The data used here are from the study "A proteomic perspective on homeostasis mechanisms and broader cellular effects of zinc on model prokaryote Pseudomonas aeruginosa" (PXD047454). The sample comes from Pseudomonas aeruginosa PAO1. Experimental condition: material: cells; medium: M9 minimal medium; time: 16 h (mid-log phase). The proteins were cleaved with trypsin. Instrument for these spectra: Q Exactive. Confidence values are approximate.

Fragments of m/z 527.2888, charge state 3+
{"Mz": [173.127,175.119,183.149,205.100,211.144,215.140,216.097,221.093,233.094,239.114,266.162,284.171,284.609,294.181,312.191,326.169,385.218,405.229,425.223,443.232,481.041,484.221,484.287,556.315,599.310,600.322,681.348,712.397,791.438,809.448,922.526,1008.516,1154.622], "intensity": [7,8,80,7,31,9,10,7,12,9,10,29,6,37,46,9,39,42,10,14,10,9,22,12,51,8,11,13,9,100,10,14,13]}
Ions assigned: {"183.149": "internal PI-CO", "205.100": "internal TM-CO", "211.144": "internal PI", "215.140": "internal IT", "216.097": "b3", "233.094": "internal TM", "239.114": "internal TH", "266.162": "y2-H2O", "284.171": "y2", "294.181": "internal PIT-H2O", "312.191": "internal PIT", "326.169": "internal PLD", "385.218": "y3", "405.229": "y7^2+", "443.232": "internal PITM", "484.287": "y4", "556.315": "internal PITML", "599.310": "y5", "712.397": "y6", "791.438": "y7-H2O", "809.448": "y7", "922.526": "y8", "1154.622": "y10"}
Match: SGAPITMLPLDVTHK
Confidence in the match: very high
Modified residues: none | Formula: C70H118N18O21S | Precursor mass error: +0.4 ppm | Source protein: Nonspecific ribonucleoside hydrolase (nuh, Q9I6Y9) | Location: 220-234 | Taxon: Pseudomonas aeruginosa | Precursor neutral mass: 1578.845 Da | Stretches of unproven order: S1-A3, P4-I5, T6-M7, H14-K15